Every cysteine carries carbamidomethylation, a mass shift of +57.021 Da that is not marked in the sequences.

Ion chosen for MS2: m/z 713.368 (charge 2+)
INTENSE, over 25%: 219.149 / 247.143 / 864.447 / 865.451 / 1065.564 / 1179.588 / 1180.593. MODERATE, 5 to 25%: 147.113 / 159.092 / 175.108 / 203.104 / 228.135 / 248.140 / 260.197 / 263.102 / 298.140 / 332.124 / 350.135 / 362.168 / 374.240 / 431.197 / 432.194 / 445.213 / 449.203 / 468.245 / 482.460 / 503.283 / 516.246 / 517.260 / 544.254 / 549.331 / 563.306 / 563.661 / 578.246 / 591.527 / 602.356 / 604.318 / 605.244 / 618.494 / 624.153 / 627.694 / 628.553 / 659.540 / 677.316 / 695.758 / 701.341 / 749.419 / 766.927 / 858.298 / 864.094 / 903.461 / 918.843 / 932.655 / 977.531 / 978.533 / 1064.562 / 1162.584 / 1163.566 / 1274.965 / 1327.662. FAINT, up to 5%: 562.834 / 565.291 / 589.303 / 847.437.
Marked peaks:
y1	147.113
y2	260.197
y3	374.240
y4	503.283
y5	602.356
y6	749.419
y7	864.447
y8	977.531
y9	1064.562
y10	1179.588
b2	247.143
b3	362.168
b4	449.203
b6	677.316
b4-H2O	431.197
a2	219.149
int(NL)	228.135
int(FD)	263.102
int(FDS-H2O)	332.124
int(FDS)	350.135
Top candidate: VFDSLN(deam)FVENLK
Reliability: confident, 99%
Modified residues: deamidation on N6; Elemental formula: C66H100N14O21; Calculated mass: 1424.7187 Da; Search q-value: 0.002; Measured neutral mass: 1424.721 Da; Order not fixed by the main ion series: V1-F2

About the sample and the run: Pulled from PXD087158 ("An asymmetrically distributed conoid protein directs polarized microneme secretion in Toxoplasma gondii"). Sample origin: Toxoplasma gondii ME49. Experimental condition: extract: streptavidin enrichment of biotinylated proteins, in-gel tryptic digest. Digest: trypsin.